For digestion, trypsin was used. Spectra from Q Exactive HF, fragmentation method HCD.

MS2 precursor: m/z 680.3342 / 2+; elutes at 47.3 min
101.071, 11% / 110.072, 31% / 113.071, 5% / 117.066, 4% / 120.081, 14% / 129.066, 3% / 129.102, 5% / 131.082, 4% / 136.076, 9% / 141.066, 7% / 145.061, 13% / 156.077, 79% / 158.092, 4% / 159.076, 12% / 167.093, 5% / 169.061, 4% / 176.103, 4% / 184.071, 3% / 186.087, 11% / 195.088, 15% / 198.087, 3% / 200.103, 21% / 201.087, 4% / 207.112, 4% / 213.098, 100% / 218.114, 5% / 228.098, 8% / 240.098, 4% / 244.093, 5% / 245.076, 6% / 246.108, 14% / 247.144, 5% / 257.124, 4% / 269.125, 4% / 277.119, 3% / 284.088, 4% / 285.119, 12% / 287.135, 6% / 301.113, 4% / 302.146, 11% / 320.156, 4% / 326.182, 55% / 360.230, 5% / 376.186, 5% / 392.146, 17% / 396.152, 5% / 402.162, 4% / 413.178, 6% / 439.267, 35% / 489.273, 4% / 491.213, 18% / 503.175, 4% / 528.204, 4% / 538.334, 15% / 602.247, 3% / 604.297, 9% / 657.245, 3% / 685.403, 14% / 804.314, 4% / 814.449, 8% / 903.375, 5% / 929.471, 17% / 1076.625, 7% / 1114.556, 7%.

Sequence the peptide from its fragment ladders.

The 2+ precursor ion, m/z 680.3342, has neutral mass 1358.654 Da.

y series, read from the C-terminus, starting from water plus a proton (19.018):
y1 156.077: +137.059 = H
y2 213.098: +57.021 = G
y3 326.182: +113.084 = L/I
y4 439.267: +113.085 = L/I
y5 538.334: +99.067 = V
y6 685.403: +147.069 = F
y7 814.449: +129.046 = E
y8 929.471: +115.022 = D
y10 1114.556: +185.085 = tentatively A + N, or G + Q, order unknown
Taking the last y ion from MH+ leaves 245.11 = an unresolved gap

With a proton (1.007) as the starting point, the b ladder from the N-terminus reads:
b2 145.061: +144.054 = tentatively G + S, order unknown
b3 246.108: +101.047 = T

The steps fix [144.054]T[185.085]DEFVLLGH, where a mass stands for residues that they leave open. I and L are not distinguished.

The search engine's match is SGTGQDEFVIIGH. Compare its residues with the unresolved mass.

SG weighs 144.053, for the gap of 144.054.
GQ weighs 185.080, for the gap of 185.085.
Whole peptide: calculated 1358.647 Da, measured 1358.654.

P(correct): 99%
Marked peaks:
| m/z | ion |
|---|---|
| 156.08 | y(1) |
| 213.10 | y(2) |
| 326.18 | y(3) |
| 439.27 | y(4) |
| 538.33 | y(5) |
| 685.40 | y(6) |
| 814.45 | y(7) |
| 929.47 | y(8) |
| 1114.56 | y(10) |
| 145.06 | b(2) |
| 246.11 | b(3) |
| 195.09 | y(2)-H2O |
| 228.10 | b(3)-H2O |
| 285.12 | b(4)-H2O |
| 413.18 | b(5)-H2O |
| 528.20 | b(6)-H2O |
| 657.25 | b(7)-H2O |
| 804.31 | b(8)-H2O |
| 117.07 | a(2) |
| 218.11 | a(3) |
| 131.08 | internal GT-CO |
| 141.07 | internal GT-H2O |
| 158.09 | internal GQ-CO |
| 159.08 | internal GT |
| 186.09 | internal GQ |
| 244.09 | internal QD |
| 245.08 | internal DE |
| 247.14 | internal FV |
| 269.13 | internal TGQ-H2O |
| 277.12 | internal EF |
| 287.14 | internal TGQ |
| 301.11 | internal GQD |
| 360.23 | internal FVI |
| 376.19 | internal EFV |
| 392.15 | internal DEF |
| 402.16 | internal TGQD |
| 489.27 | internal EFVI |
| 491.21 | internal DEFV |
| 101.07 | Q immonium |
| 110.07 | H immonium |
| 120.08 | F immonium |